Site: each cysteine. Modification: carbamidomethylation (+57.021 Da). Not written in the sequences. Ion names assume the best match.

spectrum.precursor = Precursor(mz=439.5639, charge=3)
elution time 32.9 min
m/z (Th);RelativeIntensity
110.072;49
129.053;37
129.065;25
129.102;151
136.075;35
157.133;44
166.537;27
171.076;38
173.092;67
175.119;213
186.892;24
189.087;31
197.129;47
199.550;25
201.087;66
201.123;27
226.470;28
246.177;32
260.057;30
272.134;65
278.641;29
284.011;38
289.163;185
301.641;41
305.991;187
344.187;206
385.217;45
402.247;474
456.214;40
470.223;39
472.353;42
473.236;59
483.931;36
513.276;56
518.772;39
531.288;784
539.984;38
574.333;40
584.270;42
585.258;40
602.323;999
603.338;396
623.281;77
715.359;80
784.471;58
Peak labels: 175.12 y(1) +R | 289.16 y(2) +N | 402.25 y(3) +L | 531.29 y(4) +E | 602.32 y(5) +A | 473.24 b(4) | 301.64 b(5) 2+ +E | 715.36 b(6) +I | 272.13 y(2)-NH3 | 385.22 y(3)-NH3 | 513.28 y(4)-H2O | 456.21 b(4)-NH3 | 584.27 b(5)-H2O | 585.26 b(5)-NH3 | 129.07 a(1) | 173.09 AE-CO internal | 201.09 AE internal
ID: (ac)-NTKSEIAELNR
Certainty: 0.99
Mods: acetylation on the N-terminus | Elemental formula: C54H93N17O21 | Calculated monoisotopic mass: 1315.6732 Da | Backbone bonds with an ion: 7 of 10 | Protein's organism: Homo sapiens

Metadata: Sample organism: Homo sapiens. Digestion protease: trypsin. The technique used to fragment the peptides was HCD.